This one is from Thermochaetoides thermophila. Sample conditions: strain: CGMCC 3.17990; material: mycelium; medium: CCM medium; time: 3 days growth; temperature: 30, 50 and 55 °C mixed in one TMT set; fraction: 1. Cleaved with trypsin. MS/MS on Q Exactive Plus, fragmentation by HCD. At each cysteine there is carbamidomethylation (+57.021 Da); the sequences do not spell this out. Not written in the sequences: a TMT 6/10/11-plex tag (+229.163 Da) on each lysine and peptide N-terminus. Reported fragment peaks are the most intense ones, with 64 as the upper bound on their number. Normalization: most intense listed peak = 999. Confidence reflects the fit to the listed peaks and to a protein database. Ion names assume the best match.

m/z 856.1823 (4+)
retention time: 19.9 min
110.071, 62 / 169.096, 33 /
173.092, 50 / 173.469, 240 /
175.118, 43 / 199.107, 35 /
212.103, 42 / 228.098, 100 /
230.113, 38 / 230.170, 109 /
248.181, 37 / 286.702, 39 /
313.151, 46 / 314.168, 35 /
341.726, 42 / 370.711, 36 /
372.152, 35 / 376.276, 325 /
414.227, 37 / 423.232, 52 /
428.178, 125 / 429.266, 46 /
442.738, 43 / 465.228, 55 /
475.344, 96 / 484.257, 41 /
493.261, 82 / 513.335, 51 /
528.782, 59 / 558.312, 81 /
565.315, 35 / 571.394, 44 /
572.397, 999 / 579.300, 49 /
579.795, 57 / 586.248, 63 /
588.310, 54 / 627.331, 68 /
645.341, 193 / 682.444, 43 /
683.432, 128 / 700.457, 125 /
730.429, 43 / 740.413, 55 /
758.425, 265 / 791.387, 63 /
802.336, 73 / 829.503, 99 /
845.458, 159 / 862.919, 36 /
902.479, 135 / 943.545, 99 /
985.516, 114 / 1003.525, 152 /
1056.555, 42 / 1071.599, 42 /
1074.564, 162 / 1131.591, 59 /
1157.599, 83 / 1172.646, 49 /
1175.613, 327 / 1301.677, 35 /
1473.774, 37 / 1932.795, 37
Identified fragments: 173.092 int. TA | 199.107 int. TP | 212.103 int. TQ-H2O | 230.113 int. TQ | 230.170 tag ion | 286.702 y3^2+ | 313.151 int. PTN | 372.152 int. QNE | 376.276 y1 | 428.178 int. PTND | 429.266 b2 | 475.344 y2 | 558.312 b3 | 572.397 y3 | 586.248 int. PTNDSA | 627.331 b4-H2O | 645.341 b4 | 682.444 y4-H2O | 683.432 y4-NH3 | 700.457 y4 | 730.429 a5 | 740.413 b5-H2O | 758.425 b5 | 829.503 y5 | 845.458 b6 | 902.479 b7 | 943.545 y6 | 985.516 b8-H2O | 1003.525 b8 | 1056.555 b9-H2O | 1071.599 y7 | 1074.564 b9 | 1157.599 b10-H2O | 1172.646 y8 | 1175.613 b10 | 1473.774 y11
Ranking:
1) AQESISGTATPTNDSASTTAETQNEQPVK, high
Modifications: only the fixed ones
Calculated monoisotopic mass: 3420.6898 Da
Source protein: non-specific serine/threonine protein kinase (CTHT_0035130, G0S6P6)
Taxon: Chaetomium thermophilum
Measured neutral mass: 3420.700 Da
Residues the ladder does not order: A1-Q2, P11-T18, T19-E21